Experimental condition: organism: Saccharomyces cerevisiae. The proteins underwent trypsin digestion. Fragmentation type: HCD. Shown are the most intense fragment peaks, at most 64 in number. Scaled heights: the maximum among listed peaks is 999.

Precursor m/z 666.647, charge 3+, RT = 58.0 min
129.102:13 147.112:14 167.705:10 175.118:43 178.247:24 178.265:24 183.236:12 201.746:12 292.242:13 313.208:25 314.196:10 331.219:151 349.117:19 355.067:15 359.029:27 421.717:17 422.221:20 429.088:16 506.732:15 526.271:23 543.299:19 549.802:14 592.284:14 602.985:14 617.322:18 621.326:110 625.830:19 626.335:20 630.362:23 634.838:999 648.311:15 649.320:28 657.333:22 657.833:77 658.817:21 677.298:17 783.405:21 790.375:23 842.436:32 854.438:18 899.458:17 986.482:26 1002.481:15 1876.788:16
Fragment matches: 175.118 [y1] | 630.362 [y5] | 842.436 [y7] | 421.717 [y7²⁺] | 899.458 [y8] | 986.482 [y9] | 422.221 [b4] | 506.732 [b10²⁺] | 592.284 [b6-H2O]
Top hit: AHNVSTSNNSSGPDNDLIR - 90%
Elemental formula: C79H128N28O33
Monoisotopic mass: 1996.9199 Da
Share of listed intensity explained: 10%
Bonds covered: 6 of 18
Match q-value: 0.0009
Precursor neutral mass: 1996.919 Da
Order taken from the database: A1-V4, S5-S10, P13-D14, N15-I18